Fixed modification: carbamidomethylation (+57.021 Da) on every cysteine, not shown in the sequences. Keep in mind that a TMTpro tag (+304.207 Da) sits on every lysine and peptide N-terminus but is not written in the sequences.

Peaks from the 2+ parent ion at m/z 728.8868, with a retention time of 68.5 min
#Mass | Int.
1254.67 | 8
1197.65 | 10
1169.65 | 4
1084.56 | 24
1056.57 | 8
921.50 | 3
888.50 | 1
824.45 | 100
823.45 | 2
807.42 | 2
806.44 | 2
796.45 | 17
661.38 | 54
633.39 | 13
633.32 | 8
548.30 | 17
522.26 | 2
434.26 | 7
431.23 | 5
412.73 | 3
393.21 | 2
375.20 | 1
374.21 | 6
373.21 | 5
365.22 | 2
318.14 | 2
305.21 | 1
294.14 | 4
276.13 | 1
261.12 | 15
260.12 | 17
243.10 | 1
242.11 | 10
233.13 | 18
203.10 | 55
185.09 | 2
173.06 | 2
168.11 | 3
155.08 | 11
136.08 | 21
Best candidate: ENLYPYLGPS [99%]
Modified residues: only the fixed ones
Calculated mass: 1455.7570 Da
Mass error: +1.4 ppm
Share of listed intensity explained: 94%
Cleavages seen: 8 of 9
Protein: Vacuolar protein sorting-associated protein 45 (Vps45, P97390)
Position in protein: 484-493
Precursor neutral mass: 1455.759 Da
Fragment ions: y2 (203.10) | y3 (260.12) | y4 (373.21) | y6 (633.32) | b1 (434.26) | b2 (548.30) | b3 (661.38) | b4 (824.45) | b5 (921.50) | b6 (1084.56) | b7 (1197.65) | b8 (1254.67) | y2-H2O (185.09) | y3-H2O (242.11) | b4-H2O (806.44) | b4-NH3 (807.42) | a3 (633.39) | a4 (796.45) | a6 (1056.57) | a7 (1169.65) | internal GP (155.08) | internal YP-CO (233.13) | internal YP (261.12) | internal LYP (374.21) | internal PYLG (431.23) | Imm-Y (136.08) | intact tag (305.21)

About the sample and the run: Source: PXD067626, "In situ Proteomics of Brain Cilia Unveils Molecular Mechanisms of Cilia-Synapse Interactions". The sample material stems from Mus musculus. Conditions of this sample: extract: streptavidin-enriched biotinylated proteins; fraction: fraction 4. Protease for the digest: trypsin. Spectra were acquired by HCD fragmentation.